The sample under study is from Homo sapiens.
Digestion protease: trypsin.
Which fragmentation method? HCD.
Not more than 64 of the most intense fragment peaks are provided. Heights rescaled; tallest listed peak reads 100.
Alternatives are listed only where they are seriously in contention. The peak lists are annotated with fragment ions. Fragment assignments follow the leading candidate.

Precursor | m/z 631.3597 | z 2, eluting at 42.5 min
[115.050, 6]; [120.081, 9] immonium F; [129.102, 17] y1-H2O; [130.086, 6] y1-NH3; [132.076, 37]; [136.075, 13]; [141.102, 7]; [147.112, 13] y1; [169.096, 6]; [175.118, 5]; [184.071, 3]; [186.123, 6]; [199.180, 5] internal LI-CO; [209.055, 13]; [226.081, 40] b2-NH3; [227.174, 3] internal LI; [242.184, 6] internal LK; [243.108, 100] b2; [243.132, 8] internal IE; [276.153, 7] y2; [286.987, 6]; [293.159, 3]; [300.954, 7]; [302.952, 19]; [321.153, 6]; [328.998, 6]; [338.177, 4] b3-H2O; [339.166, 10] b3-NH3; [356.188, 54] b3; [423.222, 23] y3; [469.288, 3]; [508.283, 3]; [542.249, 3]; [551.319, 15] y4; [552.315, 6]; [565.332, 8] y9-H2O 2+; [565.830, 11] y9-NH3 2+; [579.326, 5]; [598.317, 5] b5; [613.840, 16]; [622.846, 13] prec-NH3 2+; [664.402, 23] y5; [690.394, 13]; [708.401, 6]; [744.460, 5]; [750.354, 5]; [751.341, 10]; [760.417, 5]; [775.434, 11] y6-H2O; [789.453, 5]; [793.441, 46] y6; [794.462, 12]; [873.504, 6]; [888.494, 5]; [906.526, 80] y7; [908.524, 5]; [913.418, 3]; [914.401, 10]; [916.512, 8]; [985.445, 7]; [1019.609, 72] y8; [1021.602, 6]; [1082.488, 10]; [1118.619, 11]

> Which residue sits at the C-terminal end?
The residue is lysine (K).

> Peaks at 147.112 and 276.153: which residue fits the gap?
Taking the difference yields 129.041, in agreement with glutamate (E), residue mass 129.043.

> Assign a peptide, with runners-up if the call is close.
NQLIELKFEK
How sure: firm
Also possible: none

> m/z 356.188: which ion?
That peak, m/z 356.188, is b3: the first 3 residues (NQL), charge 1+.

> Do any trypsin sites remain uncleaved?
Missed cleavages: 1; C-terminal to K7.

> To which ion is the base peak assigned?
Assignment for m/z 243.108: b2, i.e. the first 2 residues (NQ), charge 1+.

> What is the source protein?
Procollagen C-endopeptidase enhancer 2 (PCOLCE2, Q9UKZ9), residues 190 to 199.